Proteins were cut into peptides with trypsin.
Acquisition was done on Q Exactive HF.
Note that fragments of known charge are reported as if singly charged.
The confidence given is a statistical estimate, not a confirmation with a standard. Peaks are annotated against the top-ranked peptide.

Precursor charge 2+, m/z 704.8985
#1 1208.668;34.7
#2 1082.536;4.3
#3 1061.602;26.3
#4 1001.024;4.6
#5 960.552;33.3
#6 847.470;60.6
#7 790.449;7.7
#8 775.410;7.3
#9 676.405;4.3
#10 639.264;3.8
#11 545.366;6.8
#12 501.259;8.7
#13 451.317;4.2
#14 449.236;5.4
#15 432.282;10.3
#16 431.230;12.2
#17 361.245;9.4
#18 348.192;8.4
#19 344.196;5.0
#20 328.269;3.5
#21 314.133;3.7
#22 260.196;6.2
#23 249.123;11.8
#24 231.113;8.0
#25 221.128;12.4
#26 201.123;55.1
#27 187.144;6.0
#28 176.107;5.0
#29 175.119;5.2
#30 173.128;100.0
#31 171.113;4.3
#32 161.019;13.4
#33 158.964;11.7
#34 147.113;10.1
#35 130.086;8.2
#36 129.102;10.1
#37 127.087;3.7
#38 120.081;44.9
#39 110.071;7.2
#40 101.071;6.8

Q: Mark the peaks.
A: y1+ (147.113), y2+ (260.196), y3+ (361.245), y4+ (432.282), y5+ (545.366), y6+ (676.405), y7+ (790.449), y8+ (847.470), y9+ (960.552), y10+ (1061.602), y11+ (1208.668), b2+ (201.123), b3+ (348.192), b4+ (449.236), y1-H2O+ (129.102), y1-NH3+ (130.086), b4-H2O+ (431.230), a2+ (173.128), int LG (171.113), int FT-CO (221.128), int FT-H2O (231.113), int FT (249.123), F immonium (120.081)

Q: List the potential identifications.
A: TVFTLGNMLATLK
Match probability: 99%

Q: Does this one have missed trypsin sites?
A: There are none.